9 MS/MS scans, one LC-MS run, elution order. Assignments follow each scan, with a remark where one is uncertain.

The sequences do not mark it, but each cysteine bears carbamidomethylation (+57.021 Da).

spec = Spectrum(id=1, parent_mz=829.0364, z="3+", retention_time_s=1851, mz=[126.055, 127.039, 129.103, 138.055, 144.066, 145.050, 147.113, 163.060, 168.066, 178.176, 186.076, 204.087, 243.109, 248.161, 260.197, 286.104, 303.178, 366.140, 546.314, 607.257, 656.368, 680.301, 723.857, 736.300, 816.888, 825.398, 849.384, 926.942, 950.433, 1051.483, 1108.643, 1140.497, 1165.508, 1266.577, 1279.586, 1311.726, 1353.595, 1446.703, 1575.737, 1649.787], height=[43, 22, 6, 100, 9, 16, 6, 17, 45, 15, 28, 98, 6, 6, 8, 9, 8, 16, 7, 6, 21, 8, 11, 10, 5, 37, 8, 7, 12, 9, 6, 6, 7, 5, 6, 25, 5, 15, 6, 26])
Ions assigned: 147.113: y1; 260.197: y2; 243.109: b2; 129.103: y1-H2O; 138.055: ox HexNAc fragment; 144.066: ox HexNAc fragment; 168.066: ox HexNAc-2H2O; 186.076: ox HexNAc-H2O; 204.087: ox HexNAc; 366.140: ox HexHexNAc; 723.857: Y0 2+; 825.398: Y1 2+; 926.942: Y2 2+; 1446.703: Y0; 1649.787: Y1
Sequence: NQKDEINETDLK, glycosylated (about 1038 Da of glycan, composition uncertain)
Reliability: 0.90
Could also be: nothing close

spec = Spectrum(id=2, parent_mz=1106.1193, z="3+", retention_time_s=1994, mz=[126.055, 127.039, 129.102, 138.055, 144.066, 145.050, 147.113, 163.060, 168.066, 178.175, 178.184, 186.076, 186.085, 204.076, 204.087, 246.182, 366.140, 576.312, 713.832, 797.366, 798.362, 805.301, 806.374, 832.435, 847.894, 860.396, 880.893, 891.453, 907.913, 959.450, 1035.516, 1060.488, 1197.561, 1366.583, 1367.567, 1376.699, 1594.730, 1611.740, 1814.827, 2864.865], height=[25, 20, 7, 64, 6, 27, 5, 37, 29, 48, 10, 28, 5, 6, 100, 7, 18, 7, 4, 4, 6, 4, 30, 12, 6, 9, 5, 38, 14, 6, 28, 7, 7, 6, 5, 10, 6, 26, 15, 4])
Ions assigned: 147.113: y1; 246.182: y2; 959.450: y9; 1060.488: y10; 1197.561: y11; 713.832: y13 2+; 186.085: b2; 797.366: b8; 1366.583: b13; 129.102: y1-H2O; 798.362: y7-NH3; 138.055: ox HexNAc fragment; 144.066: ox HexNAc fragment; 168.066: ox HexNAc-2H2O; 186.076: ox HexNAc-H2O; 204.087: ox HexNAc; 366.140: ox HexHexNAc; 806.374: Y0 2+; 907.913: Y1 2+; 1611.740: Y0; 1814.827: Y1
Sequence: N[+1702.5813]ATQHTSGYFGSDVK isolated at M+2
Reliability: 0.90
Could also be: nothing close
Protein's organism: Mus musculus

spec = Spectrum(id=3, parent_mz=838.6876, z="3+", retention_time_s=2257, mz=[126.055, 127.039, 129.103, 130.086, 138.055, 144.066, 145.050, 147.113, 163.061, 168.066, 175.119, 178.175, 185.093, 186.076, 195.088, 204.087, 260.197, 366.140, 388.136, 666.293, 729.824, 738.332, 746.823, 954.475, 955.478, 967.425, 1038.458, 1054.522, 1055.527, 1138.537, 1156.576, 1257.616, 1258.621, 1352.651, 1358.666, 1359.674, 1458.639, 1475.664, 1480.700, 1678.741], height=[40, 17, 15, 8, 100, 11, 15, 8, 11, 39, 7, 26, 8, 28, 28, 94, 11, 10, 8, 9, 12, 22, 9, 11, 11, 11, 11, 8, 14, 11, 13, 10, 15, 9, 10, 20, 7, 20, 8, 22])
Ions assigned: 147.113: y1; 260.197: y2; 666.293: y5; 967.425: y8; 1038.458: y9; 129.103: y1-H2O; 130.086: y1-NH3; 138.055: ox HexNAc fragment; 144.066: ox HexNAc fragment; 168.066: ox HexNAc-2H2O; 186.076: ox HexNAc-H2O; 204.087: ox HexNAc; 366.140: ox HexHexNAc; 738.332: Y0 2+; 1475.664: Y0; 1678.741: Y1
Sequence: VSHNASVDMCDLK plus an N-glycan near 1038 Da; its composition is open
Reliability: 0.90
Could also be: nothing close

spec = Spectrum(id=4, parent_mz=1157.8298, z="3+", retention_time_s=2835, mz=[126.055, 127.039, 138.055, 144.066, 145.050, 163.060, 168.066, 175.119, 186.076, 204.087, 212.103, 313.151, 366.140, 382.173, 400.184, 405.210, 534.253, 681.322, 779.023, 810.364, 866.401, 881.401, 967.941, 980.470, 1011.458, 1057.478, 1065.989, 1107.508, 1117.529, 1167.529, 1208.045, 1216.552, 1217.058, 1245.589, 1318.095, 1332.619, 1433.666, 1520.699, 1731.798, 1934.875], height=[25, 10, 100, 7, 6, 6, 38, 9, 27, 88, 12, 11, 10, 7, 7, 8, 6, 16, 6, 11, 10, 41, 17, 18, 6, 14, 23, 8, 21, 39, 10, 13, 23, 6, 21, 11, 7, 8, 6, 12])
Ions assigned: 175.119: y1; 405.210: y3; 534.253: y4; 681.322: y5; 810.364: y6; 881.401: y7; 980.470: y8; 1117.529: y9; 1245.589: y10; 1332.619: y11; 1433.666: y12; 1520.699: y13; 1731.798: y15; 866.401: y15 2+; 1065.989: y19 2+; 1057.478: y19-NH3 2+; 138.055: ox HexNAc fragment; 144.066: ox HexNAc fragment; 168.066: ox HexNAc-2H2O; 186.076: ox HexNAc-H2O; 204.087: ox HexNAc; 366.140: ox HexHexNAc; 1216.552: Y0 2+; 1318.095: Y1 2+; 212.103: PN internal; 313.151: PNT internal; 400.184: PNTS internal; 1217.058: Y0 2+ M+1
Sequence: SDVPNTSPNSTSQHVAEFETER plus an N-glycan near 1038 Da; its composition is open, taking the precursor as the M+1 isotope peak
Reliability: 0.90
Could also be: nothing close

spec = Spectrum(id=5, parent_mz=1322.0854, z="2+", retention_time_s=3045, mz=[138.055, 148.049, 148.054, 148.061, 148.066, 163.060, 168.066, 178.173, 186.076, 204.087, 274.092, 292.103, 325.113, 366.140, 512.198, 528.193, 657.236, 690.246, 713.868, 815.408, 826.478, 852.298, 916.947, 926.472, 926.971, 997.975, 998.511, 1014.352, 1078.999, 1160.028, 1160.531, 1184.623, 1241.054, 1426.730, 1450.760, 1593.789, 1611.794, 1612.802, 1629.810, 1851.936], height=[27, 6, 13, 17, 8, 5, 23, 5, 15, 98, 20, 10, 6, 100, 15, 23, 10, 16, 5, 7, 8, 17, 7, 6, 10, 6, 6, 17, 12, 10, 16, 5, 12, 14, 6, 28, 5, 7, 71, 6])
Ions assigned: 826.478: y7; 998.511: y9; 1184.623: y11; 138.055: ox HexNAc fragment; 168.066: ox HexNAc-2H2O; 186.076: ox HexNAc-H2O; 204.087: ox HexNAc; 366.140: ox HexHexNAc; 528.193: ox Hex2HexNAc; 713.868: Y0 2+; 815.408: Y1 2+; 916.947: Y2 2+; 997.975: Y3 2+; 1078.999: Y4 2+; 1160.028: Y5 2+; 1426.730: Y0; 1629.810: Y1; 1160.531: Y5 2+ M+1
Sequence: NQSVGDPNVDLIR plus an N-glycan near 1216 Da; its composition is open
Reliability: 0.90
Could also be: nothing close

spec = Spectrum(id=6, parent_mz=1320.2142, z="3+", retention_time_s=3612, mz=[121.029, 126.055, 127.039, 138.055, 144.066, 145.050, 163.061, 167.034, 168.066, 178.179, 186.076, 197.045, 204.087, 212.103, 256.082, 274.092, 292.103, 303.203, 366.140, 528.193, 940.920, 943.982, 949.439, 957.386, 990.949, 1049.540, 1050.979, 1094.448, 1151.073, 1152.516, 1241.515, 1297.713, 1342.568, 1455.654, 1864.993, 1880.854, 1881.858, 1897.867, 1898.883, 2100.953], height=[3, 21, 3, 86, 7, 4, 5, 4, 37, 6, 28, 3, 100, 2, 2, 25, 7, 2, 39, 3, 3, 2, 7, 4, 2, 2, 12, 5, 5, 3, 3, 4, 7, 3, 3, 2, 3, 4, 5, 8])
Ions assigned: 957.386: y8; 1094.448: y9; 1241.515: y10; 1342.568: y11; 1455.654: y12; 138.055: ox HexNAc fragment; 144.066: ox HexNAc fragment; 168.066: ox HexNAc-2H2O; 186.076: ox HexNAc-H2O; 204.087: ox HexNAc; 366.140: ox HexHexNAc; 528.193: ox Hex2HexNAc; 949.439: Y0 2+; 1050.979: Y1 2+; 1152.516: Y2 2+; 1897.867: Y0; 2100.953: Y1; 1898.883: Y0 M+1
Sequence: GNGTLITFHSAFQCCGK with an N-glycan of about 2061 Da, composition not settled
Reliability: 0.90
Could also be: nothing close

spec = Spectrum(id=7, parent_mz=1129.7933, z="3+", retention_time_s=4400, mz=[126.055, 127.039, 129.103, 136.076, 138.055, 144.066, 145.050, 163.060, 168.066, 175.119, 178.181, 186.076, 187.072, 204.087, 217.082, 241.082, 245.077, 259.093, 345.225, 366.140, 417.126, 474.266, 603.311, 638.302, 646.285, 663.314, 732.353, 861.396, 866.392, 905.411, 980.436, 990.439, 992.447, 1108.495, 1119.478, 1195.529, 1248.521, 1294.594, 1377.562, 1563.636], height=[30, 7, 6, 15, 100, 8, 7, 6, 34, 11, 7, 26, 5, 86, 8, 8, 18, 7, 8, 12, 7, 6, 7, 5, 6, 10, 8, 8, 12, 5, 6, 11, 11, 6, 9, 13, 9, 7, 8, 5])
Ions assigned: -
Sequence: no peptide assigned

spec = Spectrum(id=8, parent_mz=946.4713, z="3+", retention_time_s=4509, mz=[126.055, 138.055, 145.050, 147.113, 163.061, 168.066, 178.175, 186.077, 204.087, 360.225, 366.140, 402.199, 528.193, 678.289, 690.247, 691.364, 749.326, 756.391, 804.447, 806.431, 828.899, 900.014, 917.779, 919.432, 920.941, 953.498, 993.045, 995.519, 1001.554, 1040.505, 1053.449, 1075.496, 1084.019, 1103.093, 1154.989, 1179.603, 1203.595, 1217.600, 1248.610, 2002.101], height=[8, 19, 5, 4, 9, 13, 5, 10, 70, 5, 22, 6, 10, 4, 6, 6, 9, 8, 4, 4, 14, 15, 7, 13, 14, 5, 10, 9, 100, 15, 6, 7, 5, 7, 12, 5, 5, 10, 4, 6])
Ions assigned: -
Sequence: not identified

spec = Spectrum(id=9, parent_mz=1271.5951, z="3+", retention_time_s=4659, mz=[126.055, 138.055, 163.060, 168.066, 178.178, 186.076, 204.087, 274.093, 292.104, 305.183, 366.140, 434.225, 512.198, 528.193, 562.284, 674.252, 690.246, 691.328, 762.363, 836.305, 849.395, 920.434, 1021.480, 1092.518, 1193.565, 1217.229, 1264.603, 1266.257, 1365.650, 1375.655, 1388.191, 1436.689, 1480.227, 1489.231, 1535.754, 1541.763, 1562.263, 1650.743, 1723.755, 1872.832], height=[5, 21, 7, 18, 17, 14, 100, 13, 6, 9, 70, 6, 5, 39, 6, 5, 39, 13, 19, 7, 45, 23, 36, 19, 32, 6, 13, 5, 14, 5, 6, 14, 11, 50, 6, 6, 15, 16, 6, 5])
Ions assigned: 305.183: y3; 434.225: y4; 562.284: y5; 691.328: y6; 762.363: y7; 849.395: y8; 920.434: y9; 1021.480: y10; 1092.518: y11; 1193.565: y12; 1264.603: y13; 1365.650: y14; 1436.689: y15; 1535.754: y16; 138.055: ox HexNAc fragment; 168.066: ox HexNAc-2H2O; 186.076: ox HexNAc-H2O; 204.087: ox HexNAc; 366.140: ox HexHexNAc; 512.198: ox HexHexNAcFuc; 528.193: ox Hex2HexNAc; 1489.231: Y1 2+; 1562.263: Y1+Fuc 2+
Sequence: LNPNVTLDGDSLVATATATASAEQEGTK, glycosylated (about 1038 Da of glycan, composition uncertain)
Reliability: 0.90
Could also be: nothing close

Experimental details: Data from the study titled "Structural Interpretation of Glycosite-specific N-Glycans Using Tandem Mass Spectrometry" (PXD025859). The study develops StrucGP, an algorithm for interpreting site-specific N-glycan structures on intact glycopeptides from tandem mass spectra. Intact glycopeptides from mouse brain, Drosophila cells and a mixture of four standard glycoproteins were analysed, using different combinations of desalting and enrichment columns and exoglycosidase digestions (sialidase, fucosidase, hexosaminidase, galactosidase) to validate the structure assignments. The proteins had been digested by trypsin. Spectra from Orbitrap Fusion Lumos, fragmentation method HCD.